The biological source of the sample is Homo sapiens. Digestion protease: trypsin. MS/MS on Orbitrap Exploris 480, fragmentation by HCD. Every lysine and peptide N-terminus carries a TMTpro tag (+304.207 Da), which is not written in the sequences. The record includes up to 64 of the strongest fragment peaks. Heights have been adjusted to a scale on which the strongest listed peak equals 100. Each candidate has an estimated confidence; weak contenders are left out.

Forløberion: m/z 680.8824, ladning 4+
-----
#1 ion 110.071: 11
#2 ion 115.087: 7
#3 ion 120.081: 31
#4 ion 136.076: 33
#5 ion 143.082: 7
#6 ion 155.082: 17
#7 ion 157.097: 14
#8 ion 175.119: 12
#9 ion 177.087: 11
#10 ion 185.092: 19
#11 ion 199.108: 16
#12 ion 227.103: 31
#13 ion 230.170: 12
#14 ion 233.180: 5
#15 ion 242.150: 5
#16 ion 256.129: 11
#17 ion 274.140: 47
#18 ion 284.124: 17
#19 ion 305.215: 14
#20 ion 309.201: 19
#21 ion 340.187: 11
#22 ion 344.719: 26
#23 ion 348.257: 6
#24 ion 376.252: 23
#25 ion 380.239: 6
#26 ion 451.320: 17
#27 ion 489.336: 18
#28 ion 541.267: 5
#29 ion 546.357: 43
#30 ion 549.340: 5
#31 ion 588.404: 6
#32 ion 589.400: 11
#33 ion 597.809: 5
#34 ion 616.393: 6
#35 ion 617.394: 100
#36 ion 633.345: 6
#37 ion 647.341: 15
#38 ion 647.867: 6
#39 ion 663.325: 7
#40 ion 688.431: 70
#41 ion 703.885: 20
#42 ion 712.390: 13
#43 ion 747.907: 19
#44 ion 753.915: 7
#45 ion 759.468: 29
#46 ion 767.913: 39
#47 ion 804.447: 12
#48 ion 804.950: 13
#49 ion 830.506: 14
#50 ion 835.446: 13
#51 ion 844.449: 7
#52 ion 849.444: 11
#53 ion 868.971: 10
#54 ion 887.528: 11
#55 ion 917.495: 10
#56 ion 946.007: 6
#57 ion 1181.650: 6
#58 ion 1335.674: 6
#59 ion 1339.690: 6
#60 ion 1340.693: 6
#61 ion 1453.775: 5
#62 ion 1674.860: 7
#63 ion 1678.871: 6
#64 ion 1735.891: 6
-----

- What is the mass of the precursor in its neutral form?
  2719.500 Da; that is (m/z − 1.00728) times 4.

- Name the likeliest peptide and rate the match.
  {"ALGAAAAGPELAELQEMWKR": 0.99}

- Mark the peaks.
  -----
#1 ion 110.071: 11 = unassigned
#2 ion 115.087: 7 = internal-AA-CO
#3 ion 120.081: 31 = unassigned
#4 ion 136.076: 33 = unassigned
#5 ion 143.082: 7 = internal-AA
#6 ion 155.082: 17 = internal-GP
#7 ion 157.097: 14 = unassigned
#8 ion 175.119: 12 = y1
#9 ion 177.087: 11 = unassigned
#10 ion 185.092: 19 = unassigned
#11 ion 199.108: 16 = internal-PE-CO
#12 ion 227.103: 31 = internal-PE
#13 ion 230.170: 12 = unassigned
#14 ion 233.180: 5 = unassigned
#15 ion 242.150: 5 = internal-LQ
#16 ion 256.129: 11 = unassigned
#17 ion 274.140: 47 = unassigned
#18 ion 284.124: 17 = internal-GPE
#19 ion 305.215: 14 = tag ion
#20 ion 309.201: 19 = unassigned
#21 ion 340.187: 11 = internal-PEL
#22 ion 344.719: 26 = unassigned
#23 ion 348.257: 6 = a1
#24 ion 376.252: 23 = b1
#25 ion 380.239: 6 = unassigned
#26 ion 451.320: 17 = unassigned
#27 ion 489.336: 18 = b2
#28 ion 541.267: 5 = unassigned
#29 ion 546.357: 43 = b3
#30 ion 549.340: 5 = unassigned
#31 ion 588.404: 6 = unassigned
#32 ion 589.400: 11 = a4
#33 ion 597.809: 5 = unassigned
#34 ion 616.393: 6 = unassigned
#35 ion 617.394: 100 = b4
#36 ion 633.345: 6 = unassigned
#37 ion 647.341: 15 = unassigned
#38 ion 647.867: 6 = y7^2
#39 ion 663.325: 7 = unassigned
#40 ion 688.431: 70 = b5
#41 ion 703.885: 20 = unassigned
#42 ion 712.390: 13 = y8^2
#43 ion 747.907: 19 = y9^2
#44 ion 753.915: 7 = unassigned
#45 ion 759.468: 29 = b6
#46 ion 767.913: 39 = unassigned
#47 ion 804.447: 12 = y10^2
#48 ion 804.950: 13 = y10^2 iso1
#49 ion 830.506: 14 = b7
#50 ion 835.446: 13 = unassigned
#51 ion 844.449: 7 = unassigned
#52 ion 849.444: 11 = unassigned
#53 ion 868.971: 10 = y11^2
#54 ion 887.528: 11 = b8
#55 ion 917.495: 10 = y12^2
#56 ion 946.007: 6 = y13^2
#57 ion 1181.650: 6 = y6
#58 ion 1335.674: 6 = unassigned
#59 ion 1339.690: 6 = unassigned
#60 ion 1340.693: 6 = unassigned
#61 ion 1453.775: 5 = unassigned
#62 ion 1674.860: 7 = unassigned
#63 ion 1678.871: 6 = unassigned
#64 ion 1735.891: 6 = unassigned
-----

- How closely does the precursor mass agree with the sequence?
  Against the calculated m/z of 680.8817, the error is +1.0 ppm.

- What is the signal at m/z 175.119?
  What appears at m/z 175.119 is y1, namely the last residue (R), charge 1+.

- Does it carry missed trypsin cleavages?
  Yes: after K19 (1 in all).